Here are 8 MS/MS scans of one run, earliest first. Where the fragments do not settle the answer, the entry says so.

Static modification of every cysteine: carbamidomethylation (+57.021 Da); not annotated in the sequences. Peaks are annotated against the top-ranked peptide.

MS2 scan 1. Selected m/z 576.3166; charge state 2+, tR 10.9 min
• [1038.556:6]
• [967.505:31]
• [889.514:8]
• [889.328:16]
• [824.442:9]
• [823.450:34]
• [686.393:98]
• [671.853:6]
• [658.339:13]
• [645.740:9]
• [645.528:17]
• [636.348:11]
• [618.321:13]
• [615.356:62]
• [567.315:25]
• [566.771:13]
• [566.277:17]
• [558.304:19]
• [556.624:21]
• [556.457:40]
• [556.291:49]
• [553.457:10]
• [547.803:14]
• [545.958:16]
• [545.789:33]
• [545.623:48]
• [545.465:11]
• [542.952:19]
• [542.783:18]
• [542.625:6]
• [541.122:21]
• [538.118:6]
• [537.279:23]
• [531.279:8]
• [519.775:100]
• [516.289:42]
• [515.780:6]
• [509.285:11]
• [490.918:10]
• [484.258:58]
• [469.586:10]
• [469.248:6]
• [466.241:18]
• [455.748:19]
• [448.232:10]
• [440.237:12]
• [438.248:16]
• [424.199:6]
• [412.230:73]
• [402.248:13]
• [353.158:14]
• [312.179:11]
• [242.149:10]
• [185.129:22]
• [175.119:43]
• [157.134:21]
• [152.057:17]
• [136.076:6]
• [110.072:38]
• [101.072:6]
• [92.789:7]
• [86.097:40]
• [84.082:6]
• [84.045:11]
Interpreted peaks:
y1 +R 175.119
y4 +GVA 402.248
y5 +N 516.289
y6 +V 615.356
y7 +A 686.393
y8 +H 823.450
y8++ 412.230
y9++ +S 455.748
y10 +G 967.505
y10++ 484.258
y11 +A 1038.556
y11++ 519.775
b2 +IA 185.129
b3 +G 242.149
b5 +SH 466.241
b6 +A 537.279
b7 +V 636.348
b5-H2O 448.232
a2 157.134
a5 438.248
a6 509.285
p-H2O++ 567.315
AGSH internal 353.158
immonium L/I 86.097
immonium H 110.072
First choice: IAGSHAVNGVAR, 0.99
Theoretical neutral mass: 1150.6207 Da
Matched intensity: 60%
Precursor neutral mass: 1150.619 Da
Cleavage: one end was not made by the enzyme

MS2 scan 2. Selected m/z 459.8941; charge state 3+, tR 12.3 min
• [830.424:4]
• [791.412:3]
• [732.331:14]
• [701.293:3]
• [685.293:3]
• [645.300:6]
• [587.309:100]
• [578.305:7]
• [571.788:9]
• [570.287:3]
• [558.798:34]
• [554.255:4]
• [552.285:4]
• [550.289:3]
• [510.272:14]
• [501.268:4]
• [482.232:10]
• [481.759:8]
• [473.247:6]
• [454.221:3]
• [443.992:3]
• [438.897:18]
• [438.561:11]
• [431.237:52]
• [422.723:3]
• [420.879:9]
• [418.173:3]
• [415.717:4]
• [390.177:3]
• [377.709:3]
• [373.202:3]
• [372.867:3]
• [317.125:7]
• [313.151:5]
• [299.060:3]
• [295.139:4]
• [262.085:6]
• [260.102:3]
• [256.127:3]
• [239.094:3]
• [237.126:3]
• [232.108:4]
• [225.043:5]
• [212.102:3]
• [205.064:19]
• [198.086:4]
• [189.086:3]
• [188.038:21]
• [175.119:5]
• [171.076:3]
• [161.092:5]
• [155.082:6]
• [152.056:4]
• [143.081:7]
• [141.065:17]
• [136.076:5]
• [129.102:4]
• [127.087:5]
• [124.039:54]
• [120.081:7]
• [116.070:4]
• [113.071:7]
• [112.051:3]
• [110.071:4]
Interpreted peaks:
y1 +R 175.119
y8++ 431.237
y9++ +T 481.759
y10++ +G 510.272
y11++ +P 558.798
y11+++ 372.867
y12++ +G 587.309
b2 +GM[Oxidation] 205.064
b3 +G 262.085
b8 685.293
y8-NH3++ 422.723
y9-NH3++ 473.247
y10-H2O++ 501.268
y11-NH3++ 550.289
y12-H2O++ 578.305
b2-CH4SO 141.065
b3-CH4SO 198.086
b4-CH4SO 295.139
p-CH4SO+++ 438.561
p-NH3+++ 454.221
GP-CO internal 127.087
GP internal 155.082
GPG internal 212.102
PGT internal 256.127
GPGT internal 313.151
immonium Y 136.076
y11+++ isotope 373.202
p-CH4SO+++ isotope 438.897
First choice: GM[Oxidation]GPGTPAGYGR[Dimethyl]GR, 0.80
Precursor neutral mass: 1376.660 Da

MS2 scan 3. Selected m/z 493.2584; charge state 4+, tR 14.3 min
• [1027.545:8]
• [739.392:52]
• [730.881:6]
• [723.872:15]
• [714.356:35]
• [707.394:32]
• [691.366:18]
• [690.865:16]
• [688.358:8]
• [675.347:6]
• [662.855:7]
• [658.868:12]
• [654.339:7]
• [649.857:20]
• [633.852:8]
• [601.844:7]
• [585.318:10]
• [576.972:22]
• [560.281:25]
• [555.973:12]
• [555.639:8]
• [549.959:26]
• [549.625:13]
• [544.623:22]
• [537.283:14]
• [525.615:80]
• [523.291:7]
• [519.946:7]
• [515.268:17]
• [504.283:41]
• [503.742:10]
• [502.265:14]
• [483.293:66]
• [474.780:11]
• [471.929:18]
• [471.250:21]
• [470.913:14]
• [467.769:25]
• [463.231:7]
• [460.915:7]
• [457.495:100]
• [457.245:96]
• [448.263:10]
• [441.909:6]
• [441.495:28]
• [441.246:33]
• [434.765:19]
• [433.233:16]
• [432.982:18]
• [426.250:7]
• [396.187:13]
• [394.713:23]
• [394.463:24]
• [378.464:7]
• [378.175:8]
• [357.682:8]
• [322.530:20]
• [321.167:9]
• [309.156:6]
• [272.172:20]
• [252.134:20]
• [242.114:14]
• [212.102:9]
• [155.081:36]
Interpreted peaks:
y8++ 434.765
y9++ +P 483.293
y9+++ 322.530
y11++ +GM[Oxidation] 585.318
y12++ +P 633.852
y13+++ +G 441.909
y14++ +G 690.865
y14+++ 460.915
y15++ +P 739.392
y16+++ +P 525.615
y17+++ +G 544.623
y18+++ +P 576.972
y18++++ 432.982
y19++++ +P 457.245
b3 +SGP 242.114
b5 +PG 396.187
y8-NH3++ 426.250
y9-NH3++ 474.780
y12-CH4SO++ 601.844
y14-CH4SO++ 658.868
y15-CH4SO++ 707.394
y15-NH3++ 730.881
b5-H2O 378.175
PGG internal 212.102
GPP internal 252.134
GPPG internal 309.156
PGPPGG internal 463.231
y18++++ isotope 433.233
y19++++ isotope 457.495
y14++ isotope 691.366
First choice: SGPPGPPGGPGM[Oxidation]PPGGR[Dimethyl]GR[Dimethyl]GR, 0.70 or SGPPGPPGGPGM[Oxidation]PPGGR[Dimethyl]GRGR[Dimethyl], 0.05 or SGPPGPPGGPGM[Oxidation]PPGGRGR[Dimethyl]GR[Dimethyl], 0.05
The doubt is over which residue is modified.
Precursor neutral mass: 1969.004 Da

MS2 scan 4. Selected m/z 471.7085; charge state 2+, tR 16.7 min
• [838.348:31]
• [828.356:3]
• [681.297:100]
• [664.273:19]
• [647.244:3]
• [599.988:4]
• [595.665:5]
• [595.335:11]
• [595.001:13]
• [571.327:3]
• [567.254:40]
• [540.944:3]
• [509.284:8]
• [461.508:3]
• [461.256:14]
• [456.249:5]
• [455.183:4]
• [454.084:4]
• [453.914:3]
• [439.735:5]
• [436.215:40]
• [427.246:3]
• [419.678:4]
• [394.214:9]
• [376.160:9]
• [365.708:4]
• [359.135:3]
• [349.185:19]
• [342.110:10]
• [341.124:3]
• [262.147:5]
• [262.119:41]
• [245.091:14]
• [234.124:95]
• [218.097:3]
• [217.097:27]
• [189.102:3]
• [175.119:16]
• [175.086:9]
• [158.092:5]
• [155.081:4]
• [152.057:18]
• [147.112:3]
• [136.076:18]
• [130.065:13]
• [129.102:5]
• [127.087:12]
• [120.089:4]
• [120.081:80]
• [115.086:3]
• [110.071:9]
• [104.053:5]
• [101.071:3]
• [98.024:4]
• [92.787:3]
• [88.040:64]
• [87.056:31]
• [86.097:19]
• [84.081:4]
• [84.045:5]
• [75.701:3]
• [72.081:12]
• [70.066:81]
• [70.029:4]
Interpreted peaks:
y1 +R 175.119
y2 +S 262.147
y3 +S 349.185
y4 +S 436.215
y5 +M 567.254
y6 +N 681.297
y7 +F 828.356
b2 +NF 262.119
b3 +N 376.160
y1-NH3 158.092
y6-NH3 664.273
b2-NH3 245.091
b3-NH3 359.135
a1 87.056
a2 234.124
immonium M 104.053
immonium F 120.081
First choice: NFNMSSSR, 0.99
Theoretical neutral mass: 941.4025 Da
Matched intensity: 52%
Precursor neutral mass: 941.402 Da
Cleavage: one end was not made by the enzyme

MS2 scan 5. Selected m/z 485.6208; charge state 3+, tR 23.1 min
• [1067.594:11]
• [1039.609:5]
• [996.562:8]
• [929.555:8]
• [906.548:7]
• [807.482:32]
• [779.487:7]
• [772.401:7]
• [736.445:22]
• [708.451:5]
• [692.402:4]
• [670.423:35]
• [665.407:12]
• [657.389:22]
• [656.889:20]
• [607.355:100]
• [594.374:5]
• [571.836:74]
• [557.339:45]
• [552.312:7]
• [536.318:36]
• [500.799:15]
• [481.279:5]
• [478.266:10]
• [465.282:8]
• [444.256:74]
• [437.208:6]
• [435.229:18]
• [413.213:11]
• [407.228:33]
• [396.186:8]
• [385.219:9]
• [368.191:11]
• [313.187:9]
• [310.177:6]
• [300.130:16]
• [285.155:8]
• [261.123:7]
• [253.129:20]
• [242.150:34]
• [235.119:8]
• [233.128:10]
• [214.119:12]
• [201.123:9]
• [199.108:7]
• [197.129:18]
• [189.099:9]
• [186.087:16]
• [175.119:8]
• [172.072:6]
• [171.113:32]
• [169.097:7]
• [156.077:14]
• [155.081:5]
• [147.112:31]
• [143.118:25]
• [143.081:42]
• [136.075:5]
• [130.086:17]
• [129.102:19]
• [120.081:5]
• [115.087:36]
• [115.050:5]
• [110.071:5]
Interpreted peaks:
y1 +K 147.112
y2 +Y 310.177
y3 +P 407.228
y4 +A 478.266
y8 929.555
y8++ 465.282
y9++ +A 500.799
y10++ +A 536.318
y11++ +A 571.836
y12++ +A 607.355
y13++ +V 656.889
y14++ +A 692.402
b2 +AA 143.081
b3 +V 242.150
b4 +A 313.187
b9 807.482
y1-H2O 129.102
y1-NH3 130.086
a2 115.087
a9 779.487
AV-CO internal 143.118
AP internal 169.097
AV internal 171.113
AAA internal 214.119
PY-CO internal 233.128
PY internal 261.123
AAAA internal 285.155
immonium Y 136.075
y13++ isotope 657.389
First choice: AAVAAAAPR[Dimethyl]AVAPYK, 0.85
Theoretical neutral mass: 1453.8405 Da
Matched intensity: 59%
Species: Homo sapiens
Precursor neutral mass: 1453.841 Da

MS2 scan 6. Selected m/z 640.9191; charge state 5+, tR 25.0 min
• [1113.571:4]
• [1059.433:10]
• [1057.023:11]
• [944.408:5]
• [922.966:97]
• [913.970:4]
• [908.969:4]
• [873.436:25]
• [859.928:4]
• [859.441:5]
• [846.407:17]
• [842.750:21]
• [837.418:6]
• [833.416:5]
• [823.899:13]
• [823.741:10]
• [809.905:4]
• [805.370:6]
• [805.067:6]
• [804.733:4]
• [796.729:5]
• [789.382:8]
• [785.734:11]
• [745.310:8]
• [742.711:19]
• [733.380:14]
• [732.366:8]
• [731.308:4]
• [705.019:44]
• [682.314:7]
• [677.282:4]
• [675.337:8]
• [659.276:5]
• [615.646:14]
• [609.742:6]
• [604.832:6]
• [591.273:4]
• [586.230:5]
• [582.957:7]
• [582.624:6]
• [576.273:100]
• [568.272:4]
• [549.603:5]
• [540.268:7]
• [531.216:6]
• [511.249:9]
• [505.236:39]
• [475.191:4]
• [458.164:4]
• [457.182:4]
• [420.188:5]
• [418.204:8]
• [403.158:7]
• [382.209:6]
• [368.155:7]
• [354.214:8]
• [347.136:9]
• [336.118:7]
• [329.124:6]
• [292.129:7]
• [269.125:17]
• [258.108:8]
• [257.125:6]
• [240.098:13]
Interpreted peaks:
y3 +QDR 418.204
y4 +S 505.236
y5 +A 576.273
y6 +V 675.337
y7 +G 732.366
y8 +G 789.382
y9 +G 846.407
b18++ 823.899
b18+++ 549.603
b19++ +V 873.436
b19+++ 582.624
b20++ +V 922.966
b20+++ 615.646
b24++ 1057.023
b24+++ 705.019
b25++ +L 1113.571
b25+++ 742.711
b26+++ +E 785.734
b27+++ +G 804.733
b28+++ +G 823.741
b29+++ +G 842.750
y18-H2O++ 837.418
b20-H2O++ 913.970
AQG internal 257.125
PGGG internal 269.125
PGGGL internal 382.209
PGGGLE internal 511.249
b19+++ isotope 582.957
b27+++ isotope 805.067
First choice: GGVAGR[Dimethyl]GGFAQGGHSQGHVVPGGGLEGGGVASQDR, 0.30
Precursor neutral mass: 3199.559 Da

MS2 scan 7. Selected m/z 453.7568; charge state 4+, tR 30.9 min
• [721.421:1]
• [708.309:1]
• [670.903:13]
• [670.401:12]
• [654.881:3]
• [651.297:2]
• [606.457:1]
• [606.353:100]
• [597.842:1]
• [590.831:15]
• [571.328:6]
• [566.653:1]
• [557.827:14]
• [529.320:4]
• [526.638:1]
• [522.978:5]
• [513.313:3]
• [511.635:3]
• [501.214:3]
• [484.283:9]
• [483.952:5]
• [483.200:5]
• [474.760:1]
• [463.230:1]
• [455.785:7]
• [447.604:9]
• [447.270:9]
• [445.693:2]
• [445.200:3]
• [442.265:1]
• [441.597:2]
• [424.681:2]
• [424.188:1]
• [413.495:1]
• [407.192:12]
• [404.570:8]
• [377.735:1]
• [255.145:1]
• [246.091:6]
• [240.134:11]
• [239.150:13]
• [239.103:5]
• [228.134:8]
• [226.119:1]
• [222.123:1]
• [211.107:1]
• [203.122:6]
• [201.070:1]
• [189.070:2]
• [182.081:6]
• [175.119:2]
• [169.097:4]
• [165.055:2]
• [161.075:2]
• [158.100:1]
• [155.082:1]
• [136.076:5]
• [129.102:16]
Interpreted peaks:
y1 +R 175.119
y5 513.313
y7++ +GR[Dimethyl] 377.735
y9++ +GV 455.785
y10++ +F 529.320
y11++ +G 557.827
y12++ +P 606.353
y12+++ 404.570
y13++ +K 670.401
y13+++ 447.270
y15+++ +VQ 522.978
y16+++ +M 566.653
b3 +GGM 246.091
y2-NH3 255.145
y12-NH3++ 597.842
PG internal 155.082
GM-CO internal 161.075
AP internal 169.097
GM internal 189.070
VQ internal 228.134
y13+++ isotope 447.604
y13++ isotope 670.903
First choice: GGMVQKPGFGVGR[Dimethyl]GLAPR, 0.85
Theoretical neutral mass: 1810.9988 Da
Matched intensity: 59%
Species: Homo sapiens
Precursor neutral mass: 1810.998 Da

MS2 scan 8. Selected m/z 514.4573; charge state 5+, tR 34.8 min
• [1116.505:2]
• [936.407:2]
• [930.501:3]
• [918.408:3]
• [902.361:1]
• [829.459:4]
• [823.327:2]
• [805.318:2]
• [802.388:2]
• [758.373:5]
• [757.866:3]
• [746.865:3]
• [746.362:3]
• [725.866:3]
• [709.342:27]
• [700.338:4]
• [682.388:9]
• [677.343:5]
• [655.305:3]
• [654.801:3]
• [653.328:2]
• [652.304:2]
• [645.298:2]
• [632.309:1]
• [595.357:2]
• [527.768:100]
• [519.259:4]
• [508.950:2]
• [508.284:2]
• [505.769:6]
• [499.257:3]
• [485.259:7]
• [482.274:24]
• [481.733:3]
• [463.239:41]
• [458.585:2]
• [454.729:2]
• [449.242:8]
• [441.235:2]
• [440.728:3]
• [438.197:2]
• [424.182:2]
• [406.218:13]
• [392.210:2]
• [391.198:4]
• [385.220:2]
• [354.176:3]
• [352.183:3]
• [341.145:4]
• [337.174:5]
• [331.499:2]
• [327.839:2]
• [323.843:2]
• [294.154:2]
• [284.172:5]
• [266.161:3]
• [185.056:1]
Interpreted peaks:
y2 +HK 284.172
y3 +T 385.220
y4 +P 482.274
y5 +I 595.357
y6 +S 682.388
y7 +F 829.459
y8 +T 930.501
y11++ +GEM[Oxidation] 632.309
y13++ +PG 709.342
y14++ +P 757.866
b8++ 406.218
b9++ +W 499.257
b10++ +G 527.768
b10+++ 352.183
b13++ +PPG 653.328
b15++ +GE 746.362
y2-H2O 266.161
y12-NH3++ 652.304
y13-CH4SO++ 677.343
y13-H2O++ 700.338
y14-CH4SO++ 725.866
b10-NH3++ 519.259
PGGE internal 341.145
PPGGE internal 438.197
TFSI internal 449.242
b15++ isotope 746.865
y14++ isotope 758.373
First choice: GR[Dimethyl]GRGQGNWGPPGGEM[Oxidation]TFSIPTHK, 0.40 or GRGR[Dimethyl]GQGNWGPPGGEM[Oxidation]TFSIPTHK, 0.40
The doubt is over which residue is modified.
Species: Homo sapiens
Precursor neutral mass: 2567.250 Da

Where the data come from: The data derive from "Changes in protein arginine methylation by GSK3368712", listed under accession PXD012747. This one is from Homo sapiens. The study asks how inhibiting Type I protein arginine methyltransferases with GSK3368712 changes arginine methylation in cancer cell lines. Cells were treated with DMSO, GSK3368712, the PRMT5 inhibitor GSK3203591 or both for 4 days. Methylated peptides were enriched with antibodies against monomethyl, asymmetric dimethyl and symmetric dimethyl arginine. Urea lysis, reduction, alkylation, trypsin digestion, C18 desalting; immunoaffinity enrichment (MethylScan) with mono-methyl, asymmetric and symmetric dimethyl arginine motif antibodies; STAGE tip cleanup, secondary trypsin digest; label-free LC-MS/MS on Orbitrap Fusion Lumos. Protein digestion was performed with trypsin. The spectra were recorded with HCD fragmentation.